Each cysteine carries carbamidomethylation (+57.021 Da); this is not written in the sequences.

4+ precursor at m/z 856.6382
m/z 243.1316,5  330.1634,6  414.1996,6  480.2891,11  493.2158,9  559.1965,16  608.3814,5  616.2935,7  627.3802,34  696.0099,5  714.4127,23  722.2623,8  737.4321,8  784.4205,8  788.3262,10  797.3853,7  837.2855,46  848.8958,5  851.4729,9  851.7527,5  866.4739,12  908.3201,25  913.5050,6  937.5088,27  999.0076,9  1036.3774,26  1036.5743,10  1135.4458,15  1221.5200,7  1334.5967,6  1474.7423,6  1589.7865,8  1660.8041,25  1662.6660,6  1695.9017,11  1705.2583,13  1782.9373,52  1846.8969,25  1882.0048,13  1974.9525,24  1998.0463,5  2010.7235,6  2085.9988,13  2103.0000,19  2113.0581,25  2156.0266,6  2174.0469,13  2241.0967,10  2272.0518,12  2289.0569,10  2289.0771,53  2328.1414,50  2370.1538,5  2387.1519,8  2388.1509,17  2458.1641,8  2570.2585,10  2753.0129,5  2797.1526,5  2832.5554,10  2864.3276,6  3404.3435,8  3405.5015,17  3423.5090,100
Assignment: M(ox)EWNYDAQVN(-nh3)AQQWADKCTFSHSPIELR
P(correct): 30%
Observed mass: 3422.524 Da
Peak labels:
* 414.1996 = internal DAQV
* 559.1965 = b4-18
* 616.2935 = y15^3
* 627.3802 = y5
* 714.4127 = y6
* 722.2623 = b5-18
* 837.2855 = b6-18
* 851.4729 = y7
* 908.3201 = b7-18
* 1036.3774 = b8-18
* 1135.4458 = b9-18
* 1474.7423 = y12
* 1589.7865 = y13
* 1660.8041 = y14
* 1846.8969 = y15
* 1974.9525 = y16
* 2085.9988 = y17-17
* 2103.0000 = y17
* 2156.0266 = y18-18
* 2174.0469 = y18
* 2370.1538 = y20
* 2797.1526 = b23
* 3423.5090 = prec

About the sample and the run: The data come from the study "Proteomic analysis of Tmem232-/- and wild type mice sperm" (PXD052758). The analysed material came from Mus musculus. Enzymatic digestion was performed using trypsin. Instrument of acquisition: timsTOF Pro. Processing: isotope clusters collapsed and converted to charge 1; other peaks left as measured.